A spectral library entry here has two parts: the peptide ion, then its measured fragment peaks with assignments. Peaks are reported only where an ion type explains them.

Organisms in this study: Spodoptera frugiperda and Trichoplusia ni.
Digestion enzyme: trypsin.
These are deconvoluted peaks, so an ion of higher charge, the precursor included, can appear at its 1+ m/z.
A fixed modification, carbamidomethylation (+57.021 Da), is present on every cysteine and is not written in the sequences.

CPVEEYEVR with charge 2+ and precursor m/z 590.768
133.043 36 a1
136.076 11 imm(Y)
158.092 10 y1-NH3
169.134 48 int. PV-CO
175.119 78 y1
197.128 21 int. PV
201.123 7 int. VE-CO
229.118 6 int. VE
230.095 14 a2
240.080 10 b2-H2O
258.090 17 b2
274.187 60 y2
357.158 48 b3
403.230 9 y3
566.293 35 y4
677.324 7 y5-H2O
695.335 45 y5
806.366 18 y6-H2O
824.377 100 y6
923.446 75 y7
1020.499 36 y8
Est. probability: 0.99

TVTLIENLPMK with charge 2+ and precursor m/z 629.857
129.102 23 y1-H2O
130.086 10 y1-NH3
147.113 24 y1
173.128 100 a2
201.123 36 b2
284.160 17 b3-H2O
302.171 12 b3
357.175 11 int. IEN
375.206 48 y3
397.244 6 b4-H2O
488.294 6 y4
602.333 6 y5
731.375 15 y6
844.458 20 y7
957.551 7 y8
1058.592 11 y9
Est. probability: 0.99

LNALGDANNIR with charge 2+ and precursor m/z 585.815
157.134 14 int. AL-CO
158.092 12 y1-NH3
175.119 34 y1
185.129 6 int. AL
186.087 11 int. NA
200.139 10 a2
211.108 18 b2-NH3
228.134 93 b2
281.161 5 b3-H2O
282.144 8 b3-NH3
288.203 5 y2
299.171 55 b3
385.219 5 y3-NH3
402.246 4 y3
516.289 6 y4
702.355 15 y6
742.347 5 y7-NH3
759.374 100 y7
872.458 41 y8
943.495 40 y9
1057.540 8 y10
Est. probability: 0.99

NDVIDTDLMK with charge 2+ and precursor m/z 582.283
129.102 27 y1-H2O
130.086 17 y1-NH3
147.113 32 y1
202.082 41 a2
212.066 9 b2-H2O
213.050 9 b2-NH3
230.077 100 b2
278.153 28 y2
312.118 13 b3-NH3
314.098 7 int. DTD-H2O
329.145 39 b3
330.167 12 int. IDT
332.108 28 int. DTD
391.237 18 y3
445.192 37 int. IDTD
506.263 8 y4
607.311 28 y5
722.337 42 y6
835.422 42 y7
934.490 10 y8
Est. probability: 0.99

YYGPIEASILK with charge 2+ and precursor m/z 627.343
127.087 6 int. GP-CO
129.102 8 y1-H2O
130.087 5 y1-NH3
136.076 100 imm(Y)
147.113 8 y1
155.082 7 int. GP
173.129 5 int. SI-CO
183.149 7 int. PI-CO
201.123 6 int. SI
211.144 3 int. PI
260.197 5 y2
268.166 2 int. GPI
299.139 41 a2
327.133 5 b2
340.186 3 int. PIE
397.208 3 int. GPIE
411.223 3 int. PIEA
435.768 4 y8^2
460.314 4 y4
531.350 6 y5
660.393 10 y6
773.480 5 y7
870.531 4 y8
927.551 15 y9
1090.619 2 y10
Est. probability: 0.99

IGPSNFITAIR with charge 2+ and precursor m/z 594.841
120.081 100 imm(F)
127.087 15 int. GP-CO
143.118 11 a2
155.082 10 int. GP
157.097 14 int. PS-CO
158.092 6 y1-NH3
167.081 5 int. PS-H2O
171.113 9 b2
175.119 44 y1
185.092 12 int. PS
187.144 100 int. IT-CO
215.139 23 int. IT
224.103 5 int. GPS-H2O
242.114 6 int. GPS
271.176 8 y2-NH3
281.125 5 int. PSN-H2O
288.203 20 y2
299.136 9 int. PSN
359.240 10 y3
460.288 40 y4
573.373 53 y5
720.441 38 y6
834.484 38 y7
921.515 53 y8
1001.542 6 y9-NH3
1018.570 26 y9
1075.591 28 y10
Est. probability: 0.99